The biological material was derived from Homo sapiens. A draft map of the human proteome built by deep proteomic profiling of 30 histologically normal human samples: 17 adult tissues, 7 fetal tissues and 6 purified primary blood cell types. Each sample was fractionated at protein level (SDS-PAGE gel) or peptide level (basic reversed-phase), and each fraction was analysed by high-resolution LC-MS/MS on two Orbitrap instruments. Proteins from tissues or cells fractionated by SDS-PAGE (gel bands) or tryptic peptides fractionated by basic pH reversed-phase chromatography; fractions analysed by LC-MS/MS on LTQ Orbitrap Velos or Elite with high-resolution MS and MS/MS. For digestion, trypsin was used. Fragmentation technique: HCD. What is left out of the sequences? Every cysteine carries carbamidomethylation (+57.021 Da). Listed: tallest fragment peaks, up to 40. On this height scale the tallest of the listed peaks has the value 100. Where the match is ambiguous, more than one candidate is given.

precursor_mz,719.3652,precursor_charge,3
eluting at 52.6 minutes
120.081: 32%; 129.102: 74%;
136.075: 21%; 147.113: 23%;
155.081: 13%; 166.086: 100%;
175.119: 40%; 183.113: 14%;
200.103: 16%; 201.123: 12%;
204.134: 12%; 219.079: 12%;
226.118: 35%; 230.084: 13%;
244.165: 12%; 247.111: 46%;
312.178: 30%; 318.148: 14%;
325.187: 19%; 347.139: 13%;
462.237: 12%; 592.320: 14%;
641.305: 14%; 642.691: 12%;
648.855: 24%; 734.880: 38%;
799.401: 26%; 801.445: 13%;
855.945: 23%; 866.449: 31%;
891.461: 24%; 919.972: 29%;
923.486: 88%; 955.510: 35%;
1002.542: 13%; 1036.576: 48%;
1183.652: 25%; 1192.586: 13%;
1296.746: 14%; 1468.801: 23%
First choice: VM[Oxidation]AGALEGDIFIGPKAEEHR (prob. 0.50) or VM[Oxidation]AGALEGDLFIGPKAEEHR (prob. 0.50)
Mass alone cannot separate the I and L versions.
Observed mass: 2155.074 Da
Ion assignments (first sequence):
175.119 → y(1)
312.178 → y(2)
641.305 → y(5)
866.449 → y(7)
462.237 → y(8)++
592.320 → y(10)++
648.855 → y(11)++
734.880 → y(13)++
799.401 → y(14)++
855.945 → y(15)++
891.461 → y(16)++
919.972 → y(17)++
247.111 → b(2)
318.148 → b(3)
183.113 → b(2)-CH4SO
155.081 → int. GP
200.103 → int. AGA
219.079 → int. M[Oxidation]A
347.139 → int. M[Oxidation]AGA
120.081 → immonium F